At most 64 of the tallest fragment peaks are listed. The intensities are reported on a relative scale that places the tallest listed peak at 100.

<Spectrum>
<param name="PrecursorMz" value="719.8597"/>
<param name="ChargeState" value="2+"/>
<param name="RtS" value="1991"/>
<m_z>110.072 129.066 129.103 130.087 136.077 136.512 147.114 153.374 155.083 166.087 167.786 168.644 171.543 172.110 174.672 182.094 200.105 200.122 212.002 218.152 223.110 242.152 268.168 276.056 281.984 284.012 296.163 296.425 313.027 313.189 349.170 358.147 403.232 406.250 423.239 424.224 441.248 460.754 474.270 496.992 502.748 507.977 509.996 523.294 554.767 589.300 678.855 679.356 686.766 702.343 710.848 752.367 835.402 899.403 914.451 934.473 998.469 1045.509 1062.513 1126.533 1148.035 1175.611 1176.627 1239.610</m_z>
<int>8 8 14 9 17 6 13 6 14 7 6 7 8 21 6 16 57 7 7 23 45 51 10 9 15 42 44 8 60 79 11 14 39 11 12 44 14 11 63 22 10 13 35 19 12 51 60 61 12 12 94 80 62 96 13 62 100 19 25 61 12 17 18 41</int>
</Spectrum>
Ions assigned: internal-AG 129.07 | y1-H2O 129.10 | y1-NH3 130.09 | immonium Y 136.08 | y1 147.11 | a2 172.11 | b2-H2O 182.09 | b2 200.11 | y2 218.15 | internal-LQ 242.15 | b3-NH3 296.16 | b3 313.19 | y4 403.23 | b4-H2O 423.24 | b4-NH3 424.22 | b4 441.25 | y5 474.27 | b5-NH3 523.29 | y10-H2O++ 554.77 | y6 589.30 | precursor-H2O++ 710.85 | y7 752.37 | y8-CH4SO 835.40 | y8 899.40 | y9-CH4SO 934.47 | y9 998.47 | y10 1126.53 | y11-CH4SO 1175.61 | y11 1239.61
Likeliest peptide: QALQVM(ox)YDAGQAK
Confidence: almost certain
PTMs: oxidation on M6 | Monoisotopic mass: 1437.6922 Da | Explained intensity: 66% | Backbone bonds with an ion: 10 of 12 | Precursor neutral mass: 1437.705 Da

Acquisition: Organism of origin: Homo sapiens. Fragmentation: HCD.